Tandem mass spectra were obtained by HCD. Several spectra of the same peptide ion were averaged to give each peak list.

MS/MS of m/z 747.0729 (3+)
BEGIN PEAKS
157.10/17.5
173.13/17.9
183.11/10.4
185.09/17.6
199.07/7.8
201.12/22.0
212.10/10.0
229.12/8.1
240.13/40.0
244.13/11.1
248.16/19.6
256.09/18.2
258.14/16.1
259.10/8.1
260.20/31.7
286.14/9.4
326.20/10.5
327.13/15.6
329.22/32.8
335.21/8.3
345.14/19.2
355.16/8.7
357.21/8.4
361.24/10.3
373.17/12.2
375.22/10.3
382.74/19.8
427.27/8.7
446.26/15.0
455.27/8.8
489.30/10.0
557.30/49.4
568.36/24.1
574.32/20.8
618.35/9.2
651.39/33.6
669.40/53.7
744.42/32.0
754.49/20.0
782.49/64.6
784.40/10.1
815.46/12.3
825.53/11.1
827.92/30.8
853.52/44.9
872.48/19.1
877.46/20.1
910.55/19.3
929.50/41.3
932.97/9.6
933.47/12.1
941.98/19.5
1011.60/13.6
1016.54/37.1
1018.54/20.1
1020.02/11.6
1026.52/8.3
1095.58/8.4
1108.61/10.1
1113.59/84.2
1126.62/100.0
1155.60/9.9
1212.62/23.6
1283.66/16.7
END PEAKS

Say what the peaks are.
260.20,y2
375.22,y3
446.26,y4
574.32,y5
744.42,y7
815.46,y8
872.48,y9
929.50,y10
1016.54,y11
1113.59,y12
557.30,y12^2+
455.27,b4
568.36,b5
669.40,b6
335.21,b6^2+
782.49,b7
853.52,b8
427.27,b8^2+
910.55,b9
1011.60,b10
1126.62,b11
357.21,y3-H2O
1095.58,y12-H2O
827.92,y18-NH3^2+
651.39,b6-H2O
326.20,b6-H2O^2+
382.74,b7-H2O^2+
1108.61,b11-H2O
754.49,a7
825.53,a8
157.10,internal PS-CO
185.09,internal PS
201.12,internal DL-CO
229.12,internal DL
345.14,internal AGTD

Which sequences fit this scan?
RINALTIAGTDPSGGAGIQADLK
Chance of being right: 99%
Runners-up: none close

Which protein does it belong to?
Hydroxymethylpyrimidine/phosphomethylpyrimidine kinase (thiD, P76422), residues 3 to 25.